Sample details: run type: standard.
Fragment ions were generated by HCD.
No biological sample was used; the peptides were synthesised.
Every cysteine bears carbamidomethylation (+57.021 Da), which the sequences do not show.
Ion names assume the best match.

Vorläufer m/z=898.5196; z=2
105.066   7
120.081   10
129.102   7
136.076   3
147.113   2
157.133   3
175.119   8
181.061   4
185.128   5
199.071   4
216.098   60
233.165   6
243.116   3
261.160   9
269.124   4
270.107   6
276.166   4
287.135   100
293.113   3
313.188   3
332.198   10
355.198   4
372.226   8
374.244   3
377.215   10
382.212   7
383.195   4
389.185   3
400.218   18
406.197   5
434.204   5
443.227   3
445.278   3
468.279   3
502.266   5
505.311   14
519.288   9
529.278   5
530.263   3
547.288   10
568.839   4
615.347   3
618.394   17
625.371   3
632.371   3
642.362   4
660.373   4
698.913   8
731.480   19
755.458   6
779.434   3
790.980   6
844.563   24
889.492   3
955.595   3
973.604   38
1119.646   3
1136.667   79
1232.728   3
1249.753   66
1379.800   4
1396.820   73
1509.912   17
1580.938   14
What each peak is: 175.119 (y1), 276.166 (y2), 377.215 (y3), 505.311 (y4), 618.394 (y5), 731.480 (y6), 844.563 (y7), 973.604 (y8), 1136.667 (y9), 568.839 (y9(2+)), 1249.753 (y10), 1396.820 (y11), 698.913 (y11(2+)), 1509.912 (y12), 755.458 (y12(2+)), 1580.938 (y13), 790.980 (y13(2+)), 216.098 (b2), 287.135 (b3), 400.218 (b4), 547.288 (b5), 660.373 (b6), 955.595 (y8-H2O), 1119.646 (y9-NH3), 1232.728 (y10-NH3), 1379.800 (y11-NH3), 199.071 (b2-NH3), 269.124 (b3-H2O), 270.107 (b3-NH3), 382.212 (b4-H2O), 383.195 (b4-NH3), 529.278 (b5-H2O), 530.263 (b5-NH3), 642.362 (b6-H2O), 372.226 (a4), 157.133 (int(AL-CO)), 185.128 (int(AL)), 233.165 (int(LF-CO)), 261.160 (int(LF)), 293.113 (int(YE)), 313.188 (int(QAL)), 332.198 (int(ALF)), 374.244 (int(LFL)), 406.197 (int(LYE)), 445.278 (int(ALFL)), 120.081 (imm F), 136.076 (imm Y)
Suggested sequence: SQALFLYELLLKTTR
Estimated probability: 99%
Modifications: none; Molecular formula: C84H138N20O23; Cleavages seen: 13 of 14; Precursor neutral mass: 1795.025 Da; Order not shown by the fragments: S1-Q2